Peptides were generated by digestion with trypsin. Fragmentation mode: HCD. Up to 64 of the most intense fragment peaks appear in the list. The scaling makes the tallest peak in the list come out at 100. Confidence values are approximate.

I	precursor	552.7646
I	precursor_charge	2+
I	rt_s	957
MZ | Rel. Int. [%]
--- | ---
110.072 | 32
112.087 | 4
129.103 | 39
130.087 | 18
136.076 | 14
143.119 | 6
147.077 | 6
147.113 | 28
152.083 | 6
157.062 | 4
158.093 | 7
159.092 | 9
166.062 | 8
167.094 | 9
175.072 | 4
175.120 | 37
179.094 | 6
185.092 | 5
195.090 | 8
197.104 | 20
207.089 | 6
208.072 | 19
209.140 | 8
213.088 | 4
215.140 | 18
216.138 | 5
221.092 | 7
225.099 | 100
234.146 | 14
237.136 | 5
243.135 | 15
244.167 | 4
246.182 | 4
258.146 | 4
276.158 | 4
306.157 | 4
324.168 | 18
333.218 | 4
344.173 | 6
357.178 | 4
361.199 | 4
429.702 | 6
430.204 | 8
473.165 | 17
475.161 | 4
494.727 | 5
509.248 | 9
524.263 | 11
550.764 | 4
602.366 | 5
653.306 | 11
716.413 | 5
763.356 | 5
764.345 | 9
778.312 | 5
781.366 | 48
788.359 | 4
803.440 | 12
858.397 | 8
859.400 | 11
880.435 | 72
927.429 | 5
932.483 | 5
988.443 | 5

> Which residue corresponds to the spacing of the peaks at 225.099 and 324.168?
The spacing of 99.069 matches valine (V), whose residue mass is 99.068.

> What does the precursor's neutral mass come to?
It comes to 1103.515 Da, via (m/z − 1.00728) × 2.

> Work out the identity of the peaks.
b2 (225.099) | y6 (880.435) | y5 (781.366) | y1 (175.120) | imm H (110.072) | a2 (197.104) | b3 (324.168) | imm Y (136.076) | y4 (653.306) | y3 (524.263) | y7(2+) (509.248) | imm W (159.092) | y5-NH3 (764.345) | int HV-CO (209.140) | y1-NH3 (158.093) | b2-H2O (207.089) | y2-NH3 (344.173) | y5-H2O (763.356) | int HV (237.136) | imm R-NH3 (112.087) | b3-H2O (306.157) | int VQE (357.178) | y2 (361.199)

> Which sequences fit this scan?
SHVQEYWR
Posterior probability: 0.99
Other candidates: nothing close

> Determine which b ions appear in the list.
b2 and b3.

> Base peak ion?
m/z: 225.099 | Ion: b2 | Description: the first 2 residues (SH), charge 1+

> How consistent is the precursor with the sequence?
Calculation gives m/z 552.7647, hence an error of -0.2 ppm.